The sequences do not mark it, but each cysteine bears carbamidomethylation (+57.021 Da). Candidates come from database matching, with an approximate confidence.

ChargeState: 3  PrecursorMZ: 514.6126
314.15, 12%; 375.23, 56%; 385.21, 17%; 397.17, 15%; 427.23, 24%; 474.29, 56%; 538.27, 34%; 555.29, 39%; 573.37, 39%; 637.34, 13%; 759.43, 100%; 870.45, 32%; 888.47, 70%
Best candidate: IAQNAGVEGEVVVEK
Reliability: 0.99
Modified residues: none
Elemental formula: C66H112N18O24
Monoisotopic mass: 1540.8097 Da
Bond coverage: 7 of 14
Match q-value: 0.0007
Precursor neutral mass: 1540.816 Da
Order not fixed by the main ion series: I1-N4, A5-G6, G9-E10, V13-K15
Explained peaks:
759.43 → y7
888.47 → y8
375.23 → y3
474.29 → y4
555.29 → b6
573.37 → y5
538.27 → b6-17
870.45 → y8-18
427.23 → b4
385.21 → internal GEVV
637.34 → b7-17
314.15 → internal AQN

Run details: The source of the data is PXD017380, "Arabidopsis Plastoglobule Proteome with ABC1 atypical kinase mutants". Sampled organism(s): Arabidopsis thaliana. The digesting enzyme was trypsin. Mass spectrometer used: Q Exactive.